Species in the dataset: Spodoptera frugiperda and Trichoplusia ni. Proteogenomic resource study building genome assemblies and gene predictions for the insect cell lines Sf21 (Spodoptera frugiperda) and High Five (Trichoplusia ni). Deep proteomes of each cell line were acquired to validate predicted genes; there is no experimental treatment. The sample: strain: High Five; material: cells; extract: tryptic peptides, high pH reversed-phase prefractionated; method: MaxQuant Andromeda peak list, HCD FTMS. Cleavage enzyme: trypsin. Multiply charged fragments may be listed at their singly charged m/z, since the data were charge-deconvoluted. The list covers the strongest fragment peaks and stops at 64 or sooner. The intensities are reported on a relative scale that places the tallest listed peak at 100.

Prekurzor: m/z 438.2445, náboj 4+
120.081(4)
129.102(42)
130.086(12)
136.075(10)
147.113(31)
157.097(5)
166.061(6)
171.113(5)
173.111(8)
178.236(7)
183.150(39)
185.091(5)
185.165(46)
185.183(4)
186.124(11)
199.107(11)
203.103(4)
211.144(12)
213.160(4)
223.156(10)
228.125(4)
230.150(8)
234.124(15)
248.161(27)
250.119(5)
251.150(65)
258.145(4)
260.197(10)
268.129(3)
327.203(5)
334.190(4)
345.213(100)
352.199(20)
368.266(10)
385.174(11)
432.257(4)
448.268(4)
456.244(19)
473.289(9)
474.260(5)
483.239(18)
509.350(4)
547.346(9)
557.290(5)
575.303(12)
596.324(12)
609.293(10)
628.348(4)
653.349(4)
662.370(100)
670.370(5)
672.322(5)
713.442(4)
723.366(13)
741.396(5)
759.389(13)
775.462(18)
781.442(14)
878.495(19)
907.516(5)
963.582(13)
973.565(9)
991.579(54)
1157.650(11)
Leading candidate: LHTMLGKPIPSTEPTK
Chance of being right: 0.99
Alternatives: none in contention
Mods: none | Calculated mass: 1748.9495 Da | Mass error: -0.3 ppm | Intensity explained: 64% | Measured neutral mass: 1748.949 Da
Labelled peaks:
120.081(4) ?
129.102(42) y1-H2O
130.086(12) y1-NH3
136.075(10) ?
147.113(31) y1
157.097(5) PS-CO internal
166.061(6) ?
171.113(5) LG internal
173.111(8) y3 2+
178.236(7) ?
183.150(39) PI-CO internal
185.091(5) PS internal
185.165(46) ?
185.183(4) ?
186.124(11) GK internal
199.107(11) PT internal
203.103(4) ?
211.144(12) PI internal
213.160(4) ?
223.156(10) a2
228.125(4) ?
230.150(8) y2-H2O
234.124(15) ?
248.161(27) y2
250.119(5) ?
251.150(65) b2
258.145(4) ?
260.197(10) ?
268.129(3) ?
327.203(5) y3-H2O
334.190(4) b3-H2O
345.213(100) y3
352.199(20) b3
368.266(10) ?
385.174(11) ?
432.257(4) ?
448.268(4) ?
456.244(19) y4-H2O
473.289(9) ?
474.260(5) y4
483.239(18) b4
509.350(4) ?
547.346(9) ?
557.290(5) y5-H2O
575.303(12) y5
596.324(12) b5
609.293(10) ?
628.348(4) ?
653.349(4) b6
662.370(100) ?
670.370(5) ?
672.322(5) ?
713.442(4) ?
723.366(13) ?
741.396(5) ?
759.389(13) y7
775.462(18) ?
781.442(14) b7
878.495(19) b8
907.516(5) ?
963.582(13) a9
973.565(9) b9-H2O
991.579(54) b9
1157.650(11) b11-H2O